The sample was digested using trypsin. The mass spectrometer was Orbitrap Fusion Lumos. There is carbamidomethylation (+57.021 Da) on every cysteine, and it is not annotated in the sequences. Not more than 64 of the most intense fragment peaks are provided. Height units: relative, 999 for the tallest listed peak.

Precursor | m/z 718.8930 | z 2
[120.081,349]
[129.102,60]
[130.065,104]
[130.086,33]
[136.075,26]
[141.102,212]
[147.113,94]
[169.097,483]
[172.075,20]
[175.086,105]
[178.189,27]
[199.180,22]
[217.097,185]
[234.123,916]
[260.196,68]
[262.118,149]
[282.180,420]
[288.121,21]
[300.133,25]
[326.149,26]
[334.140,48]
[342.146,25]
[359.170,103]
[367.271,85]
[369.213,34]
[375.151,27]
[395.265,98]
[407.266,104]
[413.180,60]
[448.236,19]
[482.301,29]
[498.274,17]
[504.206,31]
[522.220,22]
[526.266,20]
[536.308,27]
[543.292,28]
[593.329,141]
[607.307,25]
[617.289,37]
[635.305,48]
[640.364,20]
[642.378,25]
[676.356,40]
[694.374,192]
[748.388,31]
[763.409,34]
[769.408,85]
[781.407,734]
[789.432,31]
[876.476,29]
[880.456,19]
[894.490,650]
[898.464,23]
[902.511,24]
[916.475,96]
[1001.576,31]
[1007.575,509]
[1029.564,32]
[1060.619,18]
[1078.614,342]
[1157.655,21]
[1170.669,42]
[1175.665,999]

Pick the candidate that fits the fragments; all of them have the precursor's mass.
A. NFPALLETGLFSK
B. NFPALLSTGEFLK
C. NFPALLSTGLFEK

B, namely NFPALLSTGEFLK. b and y ions with a match: 9 for A, 14 for B and 12 for C.

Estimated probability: 0.99
Peak assignments: 147.113: y1 +K, 260.196: y2 +L, 407.266: y3 +F, 536.308: y4 +E, 593.329: y5 +G, 694.374: y6 +T, 781.407: y7 +S, 894.490: y8 +L, 1007.575: y9 +L, 1078.614: y10 +A, 1175.665: y11 +P, 262.118: b2 +NF, 359.170: b3 +P, 543.292: b5 +AL, 129.102: y1-H2O, 130.086: y1-NH3, 876.476: y8-H2O, 1157.655: y11-H2O, 342.146: b3-NH3, 413.180: b4-NH3, 526.266: b5-NH3, 234.123: a2, 141.102: int. PA-CO, 169.097: int. PA, 282.180: int. PAL, 288.121: int. TGE, 334.140: int. GEF, 375.151: int. STGE, 395.265: int. PALL, 120.081: imm. F